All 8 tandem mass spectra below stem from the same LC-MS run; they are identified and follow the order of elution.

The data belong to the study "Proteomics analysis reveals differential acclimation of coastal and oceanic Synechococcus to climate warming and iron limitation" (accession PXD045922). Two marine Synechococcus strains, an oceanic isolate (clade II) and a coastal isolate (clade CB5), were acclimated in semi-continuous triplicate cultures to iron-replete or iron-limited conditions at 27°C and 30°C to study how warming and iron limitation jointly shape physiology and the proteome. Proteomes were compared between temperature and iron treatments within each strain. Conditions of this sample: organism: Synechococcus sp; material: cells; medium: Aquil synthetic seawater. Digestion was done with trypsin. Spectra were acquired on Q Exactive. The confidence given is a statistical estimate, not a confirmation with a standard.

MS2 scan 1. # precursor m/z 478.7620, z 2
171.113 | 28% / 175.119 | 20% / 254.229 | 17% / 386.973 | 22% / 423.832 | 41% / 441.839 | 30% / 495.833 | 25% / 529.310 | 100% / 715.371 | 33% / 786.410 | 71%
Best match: AVAGEPIGSR (90%)
Modified residues: none
Intensity explained: 65%
Bond coverage: 4 of 9
Assigned peaks: b2 = 171.113 | y1 = 175.119 | y5 = 529.310 | y7 = 715.371 | y8 = 786.410

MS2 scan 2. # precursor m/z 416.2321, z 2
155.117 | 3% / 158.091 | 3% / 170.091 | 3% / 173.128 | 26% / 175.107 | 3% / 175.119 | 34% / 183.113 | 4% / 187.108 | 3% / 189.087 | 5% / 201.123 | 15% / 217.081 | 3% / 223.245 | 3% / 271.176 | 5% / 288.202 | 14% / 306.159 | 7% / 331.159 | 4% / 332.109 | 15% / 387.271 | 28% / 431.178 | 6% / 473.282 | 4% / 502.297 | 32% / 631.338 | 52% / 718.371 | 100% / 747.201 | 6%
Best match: LSEDVIR (99%)
Modified residues: none
Intensity explained: 91%
Bond coverage: 6 of 6
Assigned peaks: y1-NH3 = 158.091 | a2 = 173.128 | y1 = 175.119 | b2-H2O = 183.113 | int SE-CO = 189.087 | b2 = 201.123 | int SE = 217.081 | y2-NH3 = 271.176 | y2 = 288.202 | int SED = 332.109 | y3 = 387.271 | int SEDV = 431.178 | y4 = 502.297 | y5 = 631.338 | y6 = 718.371

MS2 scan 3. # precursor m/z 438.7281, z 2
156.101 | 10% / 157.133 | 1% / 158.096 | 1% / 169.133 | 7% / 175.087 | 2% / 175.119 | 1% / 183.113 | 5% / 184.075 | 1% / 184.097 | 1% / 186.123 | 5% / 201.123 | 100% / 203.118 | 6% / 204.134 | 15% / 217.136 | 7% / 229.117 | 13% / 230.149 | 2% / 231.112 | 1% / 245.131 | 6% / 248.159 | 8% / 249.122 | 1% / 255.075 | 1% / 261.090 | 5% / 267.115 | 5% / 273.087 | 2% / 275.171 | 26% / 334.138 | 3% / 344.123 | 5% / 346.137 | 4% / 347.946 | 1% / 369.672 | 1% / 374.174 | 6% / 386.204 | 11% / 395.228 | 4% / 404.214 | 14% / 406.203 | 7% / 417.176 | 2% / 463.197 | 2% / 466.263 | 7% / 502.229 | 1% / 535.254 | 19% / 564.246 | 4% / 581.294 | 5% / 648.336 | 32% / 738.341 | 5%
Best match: DILMEAGK (98%)
Modified residues: none
Intensity explained: 70%
Bond coverage: 5 of 7
Assigned peaks: y2-H2O = 186.123 | a2 = 201.123 | y2 = 204.134 | int LM-CO = 217.136 | b2 = 229.117 | int LM = 245.131 | int ME = 261.090 | y3 = 275.171 | int LME = 374.174 | y4-H2O = 386.204 | y4 = 404.214 | y5 = 535.254 | y6 = 648.336

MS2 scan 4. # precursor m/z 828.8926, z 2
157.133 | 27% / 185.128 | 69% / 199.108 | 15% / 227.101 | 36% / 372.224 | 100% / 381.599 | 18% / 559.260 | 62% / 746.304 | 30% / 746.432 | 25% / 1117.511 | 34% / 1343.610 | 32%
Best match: ALEPEPGDM(ox)LTDPQK (85%); ALEPEP(ox)GDMLTDPQK (5%)
Positional isomers that this scan does not fully resolve.
Modified residues: oxidation on M9
Intensity explained: 84%
Bond coverage: 4 of 14
Assigned peaks (best match): a2 = 157.133 | b2 = 185.128 | int EP-CO = 199.108 | int EP = 227.101 | y3 = 372.224 | y10++ = 559.260 | y10 = 1117.511 | y12 = 1343.610

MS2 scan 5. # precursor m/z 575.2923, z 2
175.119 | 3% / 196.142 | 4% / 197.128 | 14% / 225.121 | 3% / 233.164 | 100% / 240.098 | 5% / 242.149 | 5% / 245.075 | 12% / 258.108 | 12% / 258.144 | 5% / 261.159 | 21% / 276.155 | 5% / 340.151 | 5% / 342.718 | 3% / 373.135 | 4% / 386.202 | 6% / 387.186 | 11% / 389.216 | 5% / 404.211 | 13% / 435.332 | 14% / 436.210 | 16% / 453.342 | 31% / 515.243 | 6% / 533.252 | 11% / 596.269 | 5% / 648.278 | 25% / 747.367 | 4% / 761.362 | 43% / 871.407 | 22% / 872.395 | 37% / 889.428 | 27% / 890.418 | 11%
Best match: FIQLDEQEK (99%)
Modified residues: none
Intensity explained: 80%
Bond coverage: 6 of 8
Assigned peaks: a2 = 233.164 | int EQ-H2O = 240.098 | int IQ = 242.149 | int DE = 245.075 | int EQ = 258.108 | y2-H2O = 258.144 | b2 = 261.159 | y2 = 276.155 | int DEQ = 373.135 | y3-H2O = 386.202 | y3-NH3 = 387.186 | b3 = 389.216 | y3 = 404.211 | y7-H2O++ = 436.210 | y4-H2O = 515.243 | y4 = 533.252 | y5 = 648.278 | y6 = 761.362 | y7-H2O = 871.407 | y7-NH3 = 872.395 | y7 = 889.428

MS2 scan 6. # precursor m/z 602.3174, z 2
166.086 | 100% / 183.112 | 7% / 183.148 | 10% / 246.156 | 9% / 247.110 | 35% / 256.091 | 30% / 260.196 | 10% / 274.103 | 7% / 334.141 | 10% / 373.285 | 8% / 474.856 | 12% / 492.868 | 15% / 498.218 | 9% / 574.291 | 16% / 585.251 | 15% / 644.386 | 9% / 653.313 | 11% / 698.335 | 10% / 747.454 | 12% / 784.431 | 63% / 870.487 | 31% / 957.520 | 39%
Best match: VM(ox)SPEAEAILK (99%)
Modified residues: oxidation on M2
Intensity explained: 30%
Bond coverage: 3 of 10
Assigned peaks: b2-CH4SO = 183.112 | b2 = 247.110 | y2 = 260.196 | b3 = 334.141 | int PEAEA = 498.218 | y8 = 870.487 | y9 = 957.520

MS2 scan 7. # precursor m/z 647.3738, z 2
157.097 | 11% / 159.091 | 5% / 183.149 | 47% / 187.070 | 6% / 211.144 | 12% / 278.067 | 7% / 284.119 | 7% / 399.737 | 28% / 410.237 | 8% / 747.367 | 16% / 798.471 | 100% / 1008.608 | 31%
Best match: VGEPLPLAQLEK (90%)
Modified residues: none
Intensity explained: 87%
Bond coverage: 3 of 11
Assigned peaks: b2 = 157.097 | int PL-CO = 183.149 | int GE = 187.070 | int PL = 211.144 | y7++ = 399.737 | int PLAQ = 410.237 | y7 = 798.471 | y9 = 1008.608

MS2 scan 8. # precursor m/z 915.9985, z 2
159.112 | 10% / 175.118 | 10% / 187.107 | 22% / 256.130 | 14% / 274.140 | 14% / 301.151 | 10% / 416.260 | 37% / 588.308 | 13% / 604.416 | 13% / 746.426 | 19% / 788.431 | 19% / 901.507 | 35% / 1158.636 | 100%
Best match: SVSVSNVGTVLTVGDGIAR (90%)
Modified residues: none
Intensity explained: 90%
Bond coverage: 8 of 18
Assigned peaks: a2 = 159.112 | y1 = 175.118 | b2 = 187.107 | b3-H2O = 256.130 | b3 = 274.140 | int VSN = 301.151 | y4 = 416.260 | y6 = 588.308 | y8 = 788.431 | y9 = 901.507 | y12 = 1158.636